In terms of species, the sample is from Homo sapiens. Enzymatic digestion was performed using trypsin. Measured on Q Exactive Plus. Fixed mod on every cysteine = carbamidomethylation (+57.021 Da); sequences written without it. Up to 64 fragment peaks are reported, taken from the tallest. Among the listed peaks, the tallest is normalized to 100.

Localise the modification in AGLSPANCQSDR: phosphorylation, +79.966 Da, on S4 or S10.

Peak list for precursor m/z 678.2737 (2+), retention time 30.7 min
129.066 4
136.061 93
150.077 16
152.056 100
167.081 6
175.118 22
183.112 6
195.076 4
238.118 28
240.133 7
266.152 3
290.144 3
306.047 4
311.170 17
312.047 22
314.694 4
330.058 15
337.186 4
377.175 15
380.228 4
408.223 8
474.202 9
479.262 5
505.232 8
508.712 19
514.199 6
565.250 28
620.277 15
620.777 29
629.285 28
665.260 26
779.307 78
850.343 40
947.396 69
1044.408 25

Placement on S4 fits y6 at 779.307, y7 at 850.343 and y8 at 947.396; placement on S10 does not. The answer is S4, corresponding to AGLS(ph)PANCQSDR.

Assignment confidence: 99%
Interpreted peaks:
* 779.307 = y6
* 947.396 = y8
* 850.343 = y7
* 565.250 = y10-98^2+
* 629.285 = parent-98^2+
* 665.260 = y5
* 175.118 = y1
* 508.712 = y9-98^2+
* 311.170 = b4-98
* 377.175 = y3
* 474.202 = y8^2+
* 408.223 = b5-98
* 505.232 = y4
* 479.262 = b6-98
* 129.066 = b2
* 290.144 = y2